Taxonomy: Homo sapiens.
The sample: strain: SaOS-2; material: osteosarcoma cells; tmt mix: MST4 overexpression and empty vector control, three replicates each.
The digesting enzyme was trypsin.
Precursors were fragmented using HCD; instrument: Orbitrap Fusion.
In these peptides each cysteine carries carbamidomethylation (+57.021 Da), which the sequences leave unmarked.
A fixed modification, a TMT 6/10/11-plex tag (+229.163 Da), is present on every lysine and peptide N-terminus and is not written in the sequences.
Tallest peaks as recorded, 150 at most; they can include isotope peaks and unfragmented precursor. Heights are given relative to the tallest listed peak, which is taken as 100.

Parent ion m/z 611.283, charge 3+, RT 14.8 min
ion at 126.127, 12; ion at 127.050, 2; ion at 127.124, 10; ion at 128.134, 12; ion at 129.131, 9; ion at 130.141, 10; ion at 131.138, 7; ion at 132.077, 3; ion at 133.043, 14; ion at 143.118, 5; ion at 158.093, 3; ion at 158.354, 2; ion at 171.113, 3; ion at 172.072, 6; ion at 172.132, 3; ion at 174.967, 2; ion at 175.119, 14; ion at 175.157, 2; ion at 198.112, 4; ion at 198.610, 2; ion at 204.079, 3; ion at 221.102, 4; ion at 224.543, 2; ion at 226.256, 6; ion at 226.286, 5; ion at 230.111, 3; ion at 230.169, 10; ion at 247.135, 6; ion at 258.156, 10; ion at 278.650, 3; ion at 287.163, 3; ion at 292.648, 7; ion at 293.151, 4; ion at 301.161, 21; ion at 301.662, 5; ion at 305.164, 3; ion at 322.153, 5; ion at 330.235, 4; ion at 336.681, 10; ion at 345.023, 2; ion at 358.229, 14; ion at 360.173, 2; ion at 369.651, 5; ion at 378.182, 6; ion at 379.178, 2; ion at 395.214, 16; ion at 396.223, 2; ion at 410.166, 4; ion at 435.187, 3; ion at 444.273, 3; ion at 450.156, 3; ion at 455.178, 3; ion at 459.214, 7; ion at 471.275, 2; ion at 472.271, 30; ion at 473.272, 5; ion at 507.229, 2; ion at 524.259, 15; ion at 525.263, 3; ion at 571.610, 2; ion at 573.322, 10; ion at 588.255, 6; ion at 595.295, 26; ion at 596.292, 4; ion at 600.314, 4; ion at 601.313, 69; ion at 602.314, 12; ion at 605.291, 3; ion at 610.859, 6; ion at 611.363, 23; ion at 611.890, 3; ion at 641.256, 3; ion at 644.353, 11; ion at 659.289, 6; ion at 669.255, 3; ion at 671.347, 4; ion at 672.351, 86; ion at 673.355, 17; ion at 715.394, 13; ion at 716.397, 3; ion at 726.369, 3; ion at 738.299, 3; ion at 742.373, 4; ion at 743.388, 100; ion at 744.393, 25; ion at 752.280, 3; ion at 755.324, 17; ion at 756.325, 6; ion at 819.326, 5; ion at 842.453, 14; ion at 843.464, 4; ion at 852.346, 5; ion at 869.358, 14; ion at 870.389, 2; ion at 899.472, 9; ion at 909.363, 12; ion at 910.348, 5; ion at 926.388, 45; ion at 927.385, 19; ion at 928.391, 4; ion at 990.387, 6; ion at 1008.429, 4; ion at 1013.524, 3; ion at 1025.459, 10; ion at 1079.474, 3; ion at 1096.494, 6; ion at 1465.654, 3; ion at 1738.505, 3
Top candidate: QNEAAVGNCAEHM[Oxidation]R (0.99)
Backbone bonds with an ion: 13 of 13
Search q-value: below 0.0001
Precursor neutral mass: 1830.827 Da
Order not shown by the fragments: none
Peak labels:
175.12,y1+
322.15,y2+
459.21,y3+
230.11,y3++
588.26,y4+
659.29,y5+
819.33,y6+
410.17,y6++
990.39,y8+
358.23,b1+
472.27,b2+
601.31,b3+
672.35,b4+
743.39,b5+
842.45,b6+
899.47,b7+
1013.52,b8+
158.09,y1-NH3+
258.16,y2-CH4SO+
395.21,y3-CH4SO+
198.11,y3-CH4SO++
524.26,y4-CH4SO+
595.30,y5-CH4SO+
755.32,y6-CH4SO+
926.39,y8-CH4SO+
1025.46,y9-CH4SO+
1096.49,y10-CH4SO+
726.37,b5-NH3+
330.24,a1+
444.27,a2+
573.32,a3+
644.35,a4+
715.39,a5+
143.12,int AV-CO
171.11,int AV
172.07,int GN
133.04,imm(C(cam))
230.17,cleaved tag
126.13,tag reporter
127.12,tag reporter
128.13,tag reporter
129.13,tag reporter
130.14,tag reporter
131.14,tag reporter
473.27,b2+ isotope
525.26,y4-CH4SO+ isotope
602.31,b3+ isotope
673.36,b4+ isotope
716.40,a5+ isotope
744.39,b5+ isotope
756.33,y6-CH4SO+ isotope
927.39,y8-CH4SO+ isotope
928.39,y8-CH4SO+ 2nd isotope